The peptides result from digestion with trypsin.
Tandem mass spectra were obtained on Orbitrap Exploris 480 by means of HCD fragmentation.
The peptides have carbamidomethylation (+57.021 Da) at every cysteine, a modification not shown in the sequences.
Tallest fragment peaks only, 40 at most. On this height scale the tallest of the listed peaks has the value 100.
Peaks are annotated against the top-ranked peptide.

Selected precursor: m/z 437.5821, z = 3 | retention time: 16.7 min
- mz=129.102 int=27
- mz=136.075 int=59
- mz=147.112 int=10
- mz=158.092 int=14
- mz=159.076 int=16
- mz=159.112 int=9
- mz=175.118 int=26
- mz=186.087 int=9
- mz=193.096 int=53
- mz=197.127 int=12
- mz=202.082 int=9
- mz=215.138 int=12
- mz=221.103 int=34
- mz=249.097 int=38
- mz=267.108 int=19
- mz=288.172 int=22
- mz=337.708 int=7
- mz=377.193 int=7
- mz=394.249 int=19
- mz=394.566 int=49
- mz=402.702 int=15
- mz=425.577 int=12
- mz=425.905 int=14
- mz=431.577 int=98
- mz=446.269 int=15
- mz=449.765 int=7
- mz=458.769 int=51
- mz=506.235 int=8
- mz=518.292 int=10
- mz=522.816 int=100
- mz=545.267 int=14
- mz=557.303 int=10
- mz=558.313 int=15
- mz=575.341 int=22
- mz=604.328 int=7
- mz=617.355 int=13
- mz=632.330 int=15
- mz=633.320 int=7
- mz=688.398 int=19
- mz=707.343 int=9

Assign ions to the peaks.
[(158.092, "y1-NH3"), (175.118, "y1"), (197.127, "int. VP"), (249.097, "b2-H2O"), (267.108, "b2"), (288.172, "y4^2"), (337.708, "y5^2"), (377.193, "b3-H2O"), (394.249, "y6^2"), (394.566, "y9^3"), (431.577, "p-H2O^3"), (449.765, "y7-H2O^2"), (458.769, "y7^2"), (506.235, "b4-H2O"), (522.816, "y8^2"), (558.313, "y4-NH3"), (575.341, "y4")]

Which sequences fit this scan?
EHKEIVPFRR (99%)